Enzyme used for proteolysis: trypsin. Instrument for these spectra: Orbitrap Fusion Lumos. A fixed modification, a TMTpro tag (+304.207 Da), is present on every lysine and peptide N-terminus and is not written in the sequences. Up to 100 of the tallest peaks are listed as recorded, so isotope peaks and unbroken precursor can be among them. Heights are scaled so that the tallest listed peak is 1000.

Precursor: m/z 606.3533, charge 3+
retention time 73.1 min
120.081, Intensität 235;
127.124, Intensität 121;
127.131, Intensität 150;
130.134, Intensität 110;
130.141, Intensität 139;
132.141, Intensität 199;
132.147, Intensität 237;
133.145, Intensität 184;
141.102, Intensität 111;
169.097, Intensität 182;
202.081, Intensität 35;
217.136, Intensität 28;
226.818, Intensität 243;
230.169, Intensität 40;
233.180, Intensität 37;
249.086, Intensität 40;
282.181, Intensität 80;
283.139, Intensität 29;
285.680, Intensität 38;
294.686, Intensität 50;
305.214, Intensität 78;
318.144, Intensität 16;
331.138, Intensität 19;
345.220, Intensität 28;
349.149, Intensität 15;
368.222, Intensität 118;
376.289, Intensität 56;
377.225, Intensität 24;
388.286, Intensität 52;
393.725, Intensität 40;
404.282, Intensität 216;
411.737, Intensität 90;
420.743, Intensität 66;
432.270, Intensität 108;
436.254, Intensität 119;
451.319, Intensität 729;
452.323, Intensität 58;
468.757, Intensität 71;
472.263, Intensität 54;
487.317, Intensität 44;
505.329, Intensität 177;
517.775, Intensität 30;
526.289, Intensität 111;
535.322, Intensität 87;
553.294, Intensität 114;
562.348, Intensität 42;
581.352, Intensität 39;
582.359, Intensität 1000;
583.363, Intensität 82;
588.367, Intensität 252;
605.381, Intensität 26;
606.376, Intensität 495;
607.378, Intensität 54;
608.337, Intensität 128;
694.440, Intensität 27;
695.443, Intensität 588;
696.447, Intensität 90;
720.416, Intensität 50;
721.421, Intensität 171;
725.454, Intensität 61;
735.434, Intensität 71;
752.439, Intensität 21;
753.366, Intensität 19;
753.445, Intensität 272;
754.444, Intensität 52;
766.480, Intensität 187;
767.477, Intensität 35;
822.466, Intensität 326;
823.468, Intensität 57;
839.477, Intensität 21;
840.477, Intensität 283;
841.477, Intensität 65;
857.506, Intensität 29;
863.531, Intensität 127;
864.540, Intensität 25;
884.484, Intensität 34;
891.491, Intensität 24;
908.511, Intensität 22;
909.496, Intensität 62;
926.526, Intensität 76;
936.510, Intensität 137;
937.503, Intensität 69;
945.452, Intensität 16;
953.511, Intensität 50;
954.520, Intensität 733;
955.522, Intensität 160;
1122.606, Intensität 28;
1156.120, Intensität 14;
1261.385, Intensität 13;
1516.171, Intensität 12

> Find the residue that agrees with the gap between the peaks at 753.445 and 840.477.
They sit 87.032 apart, and that matches serine (S) (residue mass 87.032).

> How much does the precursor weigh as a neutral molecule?
In daltons, 1816.038, from (m/z − 1.00728) × 3.

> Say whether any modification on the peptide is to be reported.
Nope.

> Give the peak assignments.
y2 582.359; b6 954.520; y1 451.319; y3 695.443; b5-H2O 822.466; b5 840.477; b4 753.445; b3-H2O 588.367; tag reporter 132.147; imm. F 120.081; b1 404.282; tag reporter 132.141; y4 766.480; tag reporter 133.145; PA internal 169.097; b2 505.329; b6 isotope 955.522; tag reporter 127.131; tag reporter 130.141; b6-H2O 936.510; y5 863.531; tag reporter 127.124; PA-CO internal 141.102; tag reporter 130.134; y5++ 432.270; y3 isotope 696.447; y2 isotope 583.363; PAL internal 282.181; tag ion 305.214; a6 926.526; b4-H2O 735.434; b5 isotope 841.477; a4 725.454; y1 isotope 452.323; b5-H2O isotope 823.468; a1 376.289; b4 isotope 754.444; b2-H2O 487.317; y4 isotope 767.477; SN internal 202.081; NPA internal 283.139; b8 1122.606; y5 isotope 864.540; FSN-H2O internal 331.138; FSN internal 349.149

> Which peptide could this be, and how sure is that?
VTTFSNPALMK 0.99

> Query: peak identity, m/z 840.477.
The peak at m/z 840.477 is the ion b5, which here means the first 5 residues (VTTFS), charge 1+.